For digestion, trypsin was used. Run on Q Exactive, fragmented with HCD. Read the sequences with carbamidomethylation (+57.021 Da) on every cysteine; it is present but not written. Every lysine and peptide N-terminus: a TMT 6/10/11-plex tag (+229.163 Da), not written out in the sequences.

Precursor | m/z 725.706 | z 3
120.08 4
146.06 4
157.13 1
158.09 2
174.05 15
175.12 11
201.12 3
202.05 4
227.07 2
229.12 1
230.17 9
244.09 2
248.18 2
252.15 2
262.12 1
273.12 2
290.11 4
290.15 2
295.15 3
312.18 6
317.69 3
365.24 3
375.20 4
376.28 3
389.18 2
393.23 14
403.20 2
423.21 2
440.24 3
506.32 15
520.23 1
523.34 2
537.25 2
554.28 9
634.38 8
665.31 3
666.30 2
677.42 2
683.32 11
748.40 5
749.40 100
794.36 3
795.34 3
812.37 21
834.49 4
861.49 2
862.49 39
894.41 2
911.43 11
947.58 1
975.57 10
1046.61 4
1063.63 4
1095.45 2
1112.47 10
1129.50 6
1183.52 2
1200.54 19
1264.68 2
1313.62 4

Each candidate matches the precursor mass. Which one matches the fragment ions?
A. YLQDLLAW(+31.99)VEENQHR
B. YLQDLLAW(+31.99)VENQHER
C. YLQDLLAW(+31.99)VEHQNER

A. Matched b and y ions by option: 18 for A, 15 for B and 15 for C.

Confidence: 90%
Assigned peaks: [(175.12, "y1+"), (312.18, "y2+"), (440.24, "y3+"), (554.28, "y4+"), (683.32, "y5+"), (812.37, "y6+"), (911.43, "y7+"), (1129.50, "y8+"), (1200.54, "y9+"), (1313.62, "y10+"), (393.23, "b1+"), (506.32, "b2+"), (634.38, "b3+"), (749.40, "b4+"), (862.49, "b5+"), (975.57, "b6+"), (1046.61, "b7+"), (1264.68, "b8+"), (158.09, "y1-NH3+"), (295.15, "y2-NH3+"), (423.21, "y3-NH3+"), (537.25, "y4-NH3+"), (665.31, "y5-H2O+"), (666.30, "y5-NH3+"), (794.36, "y6-H2O+"), (795.34, "y6-NH3+"), (894.41, "y7-NH3+"), (1112.47, "y8-NH3+"), (1183.52, "y9-NH3+"), (365.24, "a1+"), (834.49, "a5+"), (947.58, "a6+"), (201.12, "internal-DL-CO"), (229.12, "internal-DL"), (244.09, "internal-QD"), (262.12, "internal-AW(+31.99)-CO"), (290.11, "internal-AW(+31.99)"), (389.18, "internal-AW(+31.99)V"), (403.20, "internal-LAW(+31.99)"), (230.17, "tag ion")]